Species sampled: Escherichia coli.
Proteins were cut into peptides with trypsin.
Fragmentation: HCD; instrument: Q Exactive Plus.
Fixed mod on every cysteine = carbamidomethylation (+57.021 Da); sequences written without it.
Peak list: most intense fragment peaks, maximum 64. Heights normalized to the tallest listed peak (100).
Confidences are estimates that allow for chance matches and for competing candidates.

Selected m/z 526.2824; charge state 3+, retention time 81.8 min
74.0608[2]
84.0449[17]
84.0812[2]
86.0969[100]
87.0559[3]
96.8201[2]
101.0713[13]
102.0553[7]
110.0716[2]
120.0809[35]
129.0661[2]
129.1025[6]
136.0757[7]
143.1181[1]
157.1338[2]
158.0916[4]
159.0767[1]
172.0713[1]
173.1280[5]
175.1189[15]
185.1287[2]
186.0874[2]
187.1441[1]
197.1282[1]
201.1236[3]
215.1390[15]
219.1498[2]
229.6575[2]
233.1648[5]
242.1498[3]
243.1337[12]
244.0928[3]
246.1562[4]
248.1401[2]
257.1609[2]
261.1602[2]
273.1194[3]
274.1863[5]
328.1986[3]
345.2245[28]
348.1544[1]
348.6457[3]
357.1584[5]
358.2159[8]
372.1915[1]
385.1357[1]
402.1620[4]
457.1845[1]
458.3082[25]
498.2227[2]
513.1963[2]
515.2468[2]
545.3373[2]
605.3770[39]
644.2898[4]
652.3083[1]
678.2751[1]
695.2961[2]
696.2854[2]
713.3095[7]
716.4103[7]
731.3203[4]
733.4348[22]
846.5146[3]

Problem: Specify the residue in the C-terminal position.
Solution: Arginine [R].

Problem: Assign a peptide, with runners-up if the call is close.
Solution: LETGNESLQFIAVR, 99%

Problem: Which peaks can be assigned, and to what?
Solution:
- 74.06: T immonium
- 84.04: E-H2O immonium
- 86.10: L/I immonium
- 87.06: N immonium
- 101.07: Q immonium
- 102.06: E immonium
- 120.08: F immonium
- 157.13: int. IA-CO
- 158.09: y1-NH3
- 159.08: int. TG
- 172.07: int. GN
- 173.13: int. SL-CO
- 175.12: y1
- 185.13: int. IA
- 201.12: int. SL
- 215.14: a2
- 229.66: y4²⁺
- 233.16: int. FI-CO
- 242.15: int. LQ
- 243.13: b2
- 244.09: int. NE
- 257.16: y2-NH3
- 261.16: int. FI
- 273.12: int. TGN
- 274.19: y2
- 328.20: y3-NH3
- 345.22: y3
- 402.16: int. ETGN
- 458.31: y4
- 498.22: b5-NH3
- 515.25: b5
- 605.38: y5
- 644.29: b6
- 713.31: b7-H2O
- 716.41: y6-NH3
- 731.32: b7
- 733.43: y6
- 846.51: y7

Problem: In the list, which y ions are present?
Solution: y1, y2, y3, y4, y5, y6 and y7.

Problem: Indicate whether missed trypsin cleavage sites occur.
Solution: Missed sites: 0.

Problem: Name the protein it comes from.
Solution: NH(3)-dependent NAD(+) synthetase (nadE, P18843), residues 69 to 82.

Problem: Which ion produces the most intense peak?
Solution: The peak at m/z 86.0969 belongs to L/I immonium, i.e. the immonium ion of leucine or isoleucine.